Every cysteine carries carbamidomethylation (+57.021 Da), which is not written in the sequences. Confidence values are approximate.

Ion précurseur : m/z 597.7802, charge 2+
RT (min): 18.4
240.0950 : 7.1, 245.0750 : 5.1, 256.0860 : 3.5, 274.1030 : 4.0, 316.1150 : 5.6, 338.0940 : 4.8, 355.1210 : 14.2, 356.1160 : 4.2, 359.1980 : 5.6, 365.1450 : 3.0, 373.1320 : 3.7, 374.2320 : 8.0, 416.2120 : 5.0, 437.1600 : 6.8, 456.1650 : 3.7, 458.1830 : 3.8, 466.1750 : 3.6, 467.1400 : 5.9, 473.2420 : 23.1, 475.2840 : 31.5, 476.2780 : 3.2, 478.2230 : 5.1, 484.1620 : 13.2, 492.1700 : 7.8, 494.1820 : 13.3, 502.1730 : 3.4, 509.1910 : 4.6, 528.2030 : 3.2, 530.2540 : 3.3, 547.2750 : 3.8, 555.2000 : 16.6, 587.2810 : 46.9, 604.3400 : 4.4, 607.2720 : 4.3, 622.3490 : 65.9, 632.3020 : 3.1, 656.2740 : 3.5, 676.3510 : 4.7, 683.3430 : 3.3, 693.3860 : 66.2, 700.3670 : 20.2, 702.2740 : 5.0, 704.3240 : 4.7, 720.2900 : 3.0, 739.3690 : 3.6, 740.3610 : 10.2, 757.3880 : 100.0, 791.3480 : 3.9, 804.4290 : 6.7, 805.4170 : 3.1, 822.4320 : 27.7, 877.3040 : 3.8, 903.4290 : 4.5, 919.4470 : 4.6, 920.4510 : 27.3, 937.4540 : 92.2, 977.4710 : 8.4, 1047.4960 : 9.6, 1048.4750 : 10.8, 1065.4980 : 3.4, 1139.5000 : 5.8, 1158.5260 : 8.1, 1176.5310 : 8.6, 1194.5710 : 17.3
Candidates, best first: {"EQDEAFTNLK": "very strong"}
Chemical formula: C51H79N13O20
Theoretical neutral mass: 1193.5564 Da
Mass error: -8.9 ppm
Protein: Nuclear segregation protein (PDIGIT_LOCUS7696, A0A9W4UHY6)
Position in protein: 219-228
Species: Periconia digitata
Residues whose order the peaks leave open: E1-Q2, N8-K10
Peak labels:
240.10 → b2-H2O
245.08 → int(DE)
355.12 → b3-H2O
373.13 → b3
374.23 → y3
475.28 → y4
484.16 → b4-H2O
502.17 → b4
555.20 → b5-H2O
604.34 → y5-H2O
622.35 → y5
693.39 → y6
702.27 → b6-H2O
822.43 → y7
919.45 → y8-H2O
937.45 → y8
1047.50 → y9-H2O
1048.48 → y9-NH3

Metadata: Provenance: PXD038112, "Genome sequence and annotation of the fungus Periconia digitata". Origin (species): Periconia digitata. The sample: strain: Y3 (CNCM I-4278); material: mycelium. Proteins were subjected to digestion with trypsin. Measured on timsTOF Pro.